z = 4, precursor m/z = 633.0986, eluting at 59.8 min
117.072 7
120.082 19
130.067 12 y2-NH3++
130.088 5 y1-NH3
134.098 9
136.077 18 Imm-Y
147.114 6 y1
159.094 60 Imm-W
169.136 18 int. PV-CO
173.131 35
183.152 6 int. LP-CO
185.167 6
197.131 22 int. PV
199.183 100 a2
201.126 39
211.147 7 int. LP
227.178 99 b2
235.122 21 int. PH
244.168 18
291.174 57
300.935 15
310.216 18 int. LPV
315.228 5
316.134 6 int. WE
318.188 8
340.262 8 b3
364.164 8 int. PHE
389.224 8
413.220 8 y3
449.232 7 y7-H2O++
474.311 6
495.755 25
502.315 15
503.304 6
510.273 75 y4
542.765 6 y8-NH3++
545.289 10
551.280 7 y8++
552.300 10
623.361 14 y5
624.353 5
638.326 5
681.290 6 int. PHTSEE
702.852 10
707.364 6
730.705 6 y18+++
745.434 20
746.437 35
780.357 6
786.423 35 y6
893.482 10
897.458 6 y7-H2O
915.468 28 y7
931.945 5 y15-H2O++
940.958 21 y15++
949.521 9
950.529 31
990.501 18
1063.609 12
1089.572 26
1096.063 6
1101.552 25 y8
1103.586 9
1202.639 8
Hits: {"LLLPVLPHTSEEVWEYLPHEK": 0.99}
Mods: none
Formula: C120H181N27O33
Calculated monoisotopic mass: 2528.3315 Da
Precursor error: +13.3 ppm
Share of listed intensity explained: 56%
Cleavages seen: 10 of 20
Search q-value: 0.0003
Source protein: Isoleucine--tRNA ligase (ileS, A0ABP2B3B0)
Species: Leuconostoc gasicomitatum
Neutral mass: 2528.365 Da

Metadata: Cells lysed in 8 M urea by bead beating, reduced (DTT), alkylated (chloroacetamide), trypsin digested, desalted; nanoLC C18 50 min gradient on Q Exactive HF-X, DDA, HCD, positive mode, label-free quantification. Digestion of the proteins employed trypsin. Acquisition details: instrument Q Exactive HF-X, fragmentation HCD.